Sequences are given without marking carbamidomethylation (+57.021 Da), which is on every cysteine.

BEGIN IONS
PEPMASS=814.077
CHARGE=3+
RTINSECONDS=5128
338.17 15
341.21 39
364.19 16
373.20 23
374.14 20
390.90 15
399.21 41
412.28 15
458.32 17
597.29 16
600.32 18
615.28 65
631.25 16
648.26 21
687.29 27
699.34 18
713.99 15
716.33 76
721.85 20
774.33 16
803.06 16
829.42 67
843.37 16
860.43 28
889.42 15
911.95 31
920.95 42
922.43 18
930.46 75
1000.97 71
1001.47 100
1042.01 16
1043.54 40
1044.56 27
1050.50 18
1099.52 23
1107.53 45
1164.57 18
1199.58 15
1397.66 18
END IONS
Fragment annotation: 399.21: y3, 615.28: y5, 716.33: y6, 829.42: y7, 930.46: y8, 1043.54: y9, 920.95: y16^2, 1000.97: y17^2, 1050.50: y18^2, 1107.53: y19^2, 341.21: b3, 600.32: b5, 1397.66: b12, 911.95: y16-18^2, 364.19: int(LSY), 374.14: int(NVC), 1001.47: y17^2 isotope
Best candidate: LLNVCSEALSYFLTLTSESHR - high
PTMs: only the fixed ones
Chemical formula: C107H170N28O35S
Calculated mass: 2439.2104 Da
Explained intensity: 65%
Bond coverage: 10 of 20
Source protein: Brefeldin A-inhibited guanine nucleotide-exchange protein 1 (ARFGEF1, Q9Y6D6)
Residues the ladder does not order: S6-F12, S17-E18, S19-R21

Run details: The biological source of the sample is Homo sapiens. Recorded for this sample: material: esophagogastric junction tissue. The proteins had been digested by trypsin. Recorded on autoflex.